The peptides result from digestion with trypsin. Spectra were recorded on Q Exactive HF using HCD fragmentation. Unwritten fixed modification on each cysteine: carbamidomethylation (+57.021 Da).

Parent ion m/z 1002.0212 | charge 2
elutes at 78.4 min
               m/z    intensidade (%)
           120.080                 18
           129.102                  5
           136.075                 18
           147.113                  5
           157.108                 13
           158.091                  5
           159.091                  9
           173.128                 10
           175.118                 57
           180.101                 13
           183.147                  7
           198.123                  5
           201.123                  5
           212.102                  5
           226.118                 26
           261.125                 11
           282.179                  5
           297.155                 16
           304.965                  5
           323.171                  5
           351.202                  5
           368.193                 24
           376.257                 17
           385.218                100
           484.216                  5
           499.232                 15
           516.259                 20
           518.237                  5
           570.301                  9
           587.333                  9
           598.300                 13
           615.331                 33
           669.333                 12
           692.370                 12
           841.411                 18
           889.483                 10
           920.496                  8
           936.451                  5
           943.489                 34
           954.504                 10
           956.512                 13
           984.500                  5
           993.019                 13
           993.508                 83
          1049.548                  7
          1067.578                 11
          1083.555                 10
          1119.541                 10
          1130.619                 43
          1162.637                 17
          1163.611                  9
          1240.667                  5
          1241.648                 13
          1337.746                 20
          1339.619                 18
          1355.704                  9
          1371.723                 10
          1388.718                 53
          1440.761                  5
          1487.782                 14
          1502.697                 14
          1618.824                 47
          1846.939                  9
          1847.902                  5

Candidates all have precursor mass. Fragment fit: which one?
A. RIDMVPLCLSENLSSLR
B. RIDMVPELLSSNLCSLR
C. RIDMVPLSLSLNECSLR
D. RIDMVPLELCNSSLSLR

Best fit: B
How many b and y ions match? 8 for A, 16 for B, 8 for C and 12 for D.

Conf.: confident
Matched peaks: y1+ (175.12); y8+ (936.45); y9+ (1049.55); y10+ (1162.64); y12+ (1388.72); y13+ (1487.78); y14+ (1618.82); y16+ (1846.94); b3+ (385.22); b4+ (516.26); b5+ (615.33); b7+ (841.41); b8+ (954.50); b9+ (1067.58); b11+ (1241.65); b12+ (1355.70); y1-H2O+ (157.11); y1-NH3+ (158.09); y4-NH3+ (518.24); b3-NH3+ (368.19); b4-NH3+ (499.23); b5-NH3+ (598.30); a5+ (587.33); precursor-H2O++ (993.02); precursor-NH3++ (993.51); internal-LS-CO (173.13); internal-LS (201.12)